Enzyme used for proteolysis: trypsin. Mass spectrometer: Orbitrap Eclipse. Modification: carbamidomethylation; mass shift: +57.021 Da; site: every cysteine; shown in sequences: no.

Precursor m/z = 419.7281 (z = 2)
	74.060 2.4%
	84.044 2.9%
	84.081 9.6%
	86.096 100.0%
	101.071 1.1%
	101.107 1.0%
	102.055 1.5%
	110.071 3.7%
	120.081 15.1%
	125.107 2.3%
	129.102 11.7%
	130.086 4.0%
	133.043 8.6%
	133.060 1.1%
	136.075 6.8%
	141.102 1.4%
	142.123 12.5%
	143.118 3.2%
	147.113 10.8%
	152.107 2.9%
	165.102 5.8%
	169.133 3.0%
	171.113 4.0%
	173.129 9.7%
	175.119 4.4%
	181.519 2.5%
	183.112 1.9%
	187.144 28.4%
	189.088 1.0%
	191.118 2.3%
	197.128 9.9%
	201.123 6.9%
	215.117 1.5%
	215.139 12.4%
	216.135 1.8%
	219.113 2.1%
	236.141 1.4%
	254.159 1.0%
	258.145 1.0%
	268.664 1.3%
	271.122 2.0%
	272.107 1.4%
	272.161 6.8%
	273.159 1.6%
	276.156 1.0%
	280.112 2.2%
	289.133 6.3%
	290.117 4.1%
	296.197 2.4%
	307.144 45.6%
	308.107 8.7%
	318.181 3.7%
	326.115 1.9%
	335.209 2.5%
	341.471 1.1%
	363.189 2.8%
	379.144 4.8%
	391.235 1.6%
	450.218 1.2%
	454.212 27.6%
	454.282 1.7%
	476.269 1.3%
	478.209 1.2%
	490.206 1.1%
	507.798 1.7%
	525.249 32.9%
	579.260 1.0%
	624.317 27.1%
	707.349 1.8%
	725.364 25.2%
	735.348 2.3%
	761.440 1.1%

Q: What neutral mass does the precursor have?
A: 837.442 Da, i.e. (m/z − 1.00728) × 2.

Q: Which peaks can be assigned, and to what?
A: 147.113 -> y1+ +K, 307.144 -> y2+ +C, 454.212 -> y3+ +F, 525.249 -> y4+ +A, 624.317 -> y5+ +V, 725.364 -> y6+ +T, 363.189 -> y6++, 215.139 -> b2+ +IT, 129.102 -> y1-H2O+, 130.086 -> y1-NH3+, 289.133 -> y2-H2O+, 290.117 -> y2-NH3+, 707.349 -> y6-H2O+, 197.128 -> b2-H2O+, 296.197 -> b3-H2O+, 187.144 -> a2+, 143.118 -> int. VA-CO, 171.113 -> int. VA, 173.129 -> int. TV-CO, 183.112 -> int. TV-H2O, 191.118 -> int. AF-CO, 201.123 -> int. TV, 219.113 -> int. AF, 272.161 -> int. TVA, 280.112 -> int. FC-CO, 308.107 -> int. FC, 318.181 -> int. VAF, 379.144 -> int. AFC, 478.209 -> int. VAFC, 74.060 -> imm. T, 84.081 -> imm. K-NH3, 86.096 -> imm. L/I, 101.107 -> imm. K, 120.081 -> imm. F, 133.043 -> imm. C(cam)

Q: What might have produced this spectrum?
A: ITVAFCK
Chance of being right: 99%

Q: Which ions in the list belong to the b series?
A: b2.

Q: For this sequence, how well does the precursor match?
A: The theoretical m/z is 419.7282, which gives an error of -0.3 ppm.

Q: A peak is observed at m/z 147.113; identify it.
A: The signal at m/z 147.113 is annotated y1+: the last residue (K), charge 1+.